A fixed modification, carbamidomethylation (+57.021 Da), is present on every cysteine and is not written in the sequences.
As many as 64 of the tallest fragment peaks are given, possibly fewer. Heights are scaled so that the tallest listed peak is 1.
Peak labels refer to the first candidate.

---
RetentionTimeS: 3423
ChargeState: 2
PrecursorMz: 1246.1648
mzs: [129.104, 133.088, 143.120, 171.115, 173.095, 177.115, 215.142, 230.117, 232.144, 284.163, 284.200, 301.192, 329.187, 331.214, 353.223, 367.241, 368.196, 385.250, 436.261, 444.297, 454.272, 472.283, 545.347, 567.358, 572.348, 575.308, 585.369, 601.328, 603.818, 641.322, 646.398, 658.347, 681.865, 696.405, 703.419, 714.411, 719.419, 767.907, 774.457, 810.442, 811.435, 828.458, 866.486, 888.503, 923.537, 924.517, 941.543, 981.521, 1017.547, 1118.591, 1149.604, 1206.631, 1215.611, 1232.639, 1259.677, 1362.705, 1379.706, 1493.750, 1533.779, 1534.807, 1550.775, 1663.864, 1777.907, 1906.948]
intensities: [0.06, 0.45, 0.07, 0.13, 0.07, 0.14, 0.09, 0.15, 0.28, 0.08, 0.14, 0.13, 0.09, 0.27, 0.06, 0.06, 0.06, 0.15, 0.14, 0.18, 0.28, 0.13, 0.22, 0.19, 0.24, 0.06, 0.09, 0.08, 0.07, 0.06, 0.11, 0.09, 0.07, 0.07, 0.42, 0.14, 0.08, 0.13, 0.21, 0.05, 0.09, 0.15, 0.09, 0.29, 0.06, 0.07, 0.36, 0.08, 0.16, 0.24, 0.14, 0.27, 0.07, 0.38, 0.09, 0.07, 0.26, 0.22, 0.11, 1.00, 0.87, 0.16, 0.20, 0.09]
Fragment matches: 232.144 [y(2)], 331.214 [y(3)], 444.297 [y(4)], 545.347 [y(5)], 646.398 [y(6)], 703.419 [y(7)], 774.457 [y(8)], 888.503 [y(9)], 1017.547 [y(10)], 1118.591 [y(11)], 1232.639 [y(12)], 1379.706 [y(13)], 1493.750 [y(14)], 1550.775 [y(15)], 1663.864 [y(16)], 1777.907 [y(17)], 1906.948 [y(18)], 171.115 [b(2)], 284.200 [b(3)], 385.250 [b(4)], 472.283 [b(5)], 585.369 [b(6)], 714.411 [b(7)], 828.458 [b(8)], 941.543 [b(9)], 1259.677 [b(12)], 1215.611 [y(12)-NH3], 367.241 [b(4)-H2O], 454.272 [b(5)-H2O], 567.358 [b(6)-H2O], 696.405 [b(7)-H2O], 810.442 [b(8)-H2O], 811.435 [b(8)-NH3], 923.537 [b(9)-H2O], 924.517 [b(9)-NH3], 143.120 [a(2)], 215.142 [internal IT], 230.117 [internal AGT]
Likeliest peptide: AVITSLENLGNFNTENAGTTIVRG
Assignment confidence: very strong, 99%
Elemental formula: C106H175N31O38
Calculated mass: 2490.2714 Da
Intensity explained: 65%
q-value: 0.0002
Organism: Carnobacterium maltaromaticum
Residues the ladder does not order: A1-V2, R23-G24

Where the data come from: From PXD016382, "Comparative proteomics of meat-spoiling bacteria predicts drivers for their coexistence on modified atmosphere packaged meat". Sample details: material: bacterial cells; medium: meat simulation medium; time: exponential growth phase. Cleavage enzyme: trypsin. Run on Q Exactive HF-X, fragmented with HCD.